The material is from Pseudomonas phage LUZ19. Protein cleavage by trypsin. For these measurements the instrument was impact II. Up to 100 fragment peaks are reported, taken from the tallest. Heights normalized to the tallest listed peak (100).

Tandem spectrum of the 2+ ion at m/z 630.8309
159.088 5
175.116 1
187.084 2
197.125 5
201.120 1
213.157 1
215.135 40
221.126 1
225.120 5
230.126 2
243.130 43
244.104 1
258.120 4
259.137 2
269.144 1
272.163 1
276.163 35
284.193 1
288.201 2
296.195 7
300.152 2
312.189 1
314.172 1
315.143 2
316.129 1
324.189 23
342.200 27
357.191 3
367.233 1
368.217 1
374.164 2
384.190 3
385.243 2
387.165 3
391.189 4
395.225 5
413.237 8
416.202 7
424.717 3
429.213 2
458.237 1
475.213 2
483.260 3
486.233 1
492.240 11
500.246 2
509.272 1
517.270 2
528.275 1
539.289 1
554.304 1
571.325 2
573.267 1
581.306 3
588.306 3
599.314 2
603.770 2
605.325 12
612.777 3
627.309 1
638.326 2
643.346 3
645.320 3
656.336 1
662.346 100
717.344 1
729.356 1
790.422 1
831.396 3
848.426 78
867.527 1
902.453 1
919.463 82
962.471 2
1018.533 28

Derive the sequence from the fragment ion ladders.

At charge 2+, a precursor m/z of 630.8309 gives a neutral mass of 1259.647 Da.

Start at 19.018 (water plus a proton) and follow the y series from the C-terminus:
y1 175.116: +156.098 = R
y2 276.163: +101.047 = T
y3 391.189: +115.026 = D
y4 492.240: +101.051 = T
y5 605.325: +113.085 = L/I
y6 662.346: +57.021 = G
y7 848.426: +186.080 = W
y8 919.463: +71.037 = A
y9 1018.533: +99.070 = V
Last y -> MH+ (whole peptide): 242.12 = a gap (could be E + L/I, or K + N, in either order)

b ladder from the N-terminus, baseline proton = 1.007:
b2 243.130: +242.123 = a gap (could be E + L/I, or K + N, in either order)
b3 342.200: +99.070 = V
b4 413.237: +71.037 = A
b5 599.314: +186.077 = W
b6 656.336: +57.022 = G

Putting the steps together: <gap 242.123>VAWGLTDTR. This is not a full sequence. Mass does not tell L from I, so L stands for either.

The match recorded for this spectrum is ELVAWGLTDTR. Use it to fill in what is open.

The gap of 242.123 is EL, calculated 242.127.
Peptide mass: 1259.651 Da (calculated).

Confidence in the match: confident
Fragment ions:
662.346  y6
919.463  y8
848.426  y7
243.130  b2
215.135  a2
276.163  y2
1018.533  y9
342.200  b3
324.189  b3-H2O
605.325  y5
492.240  y4
413.237  b4
416.202  y7-NH3++
395.225  b4-H2O
225.120  b2-H2O
159.088  immonium W
258.120  int(AW)
391.189  y3
588.306  y5-NH3
424.717  y7++
645.320  y6-NH3
357.191  int(VAW)
831.396  y7-NH3
581.306  b5-H2O
259.137  y2-NH3
374.164  y3-NH3
599.314  b5
315.143  int(AWG)
475.213  y4-NH3
230.126  int(AW-CO)
638.326  b6-H2O
571.325  a5
385.243  a4
244.104  int(WG)
175.116  y1
213.157  int(LV)
656.336  b6
902.453  y8-NH3
458.237  int(WGLT)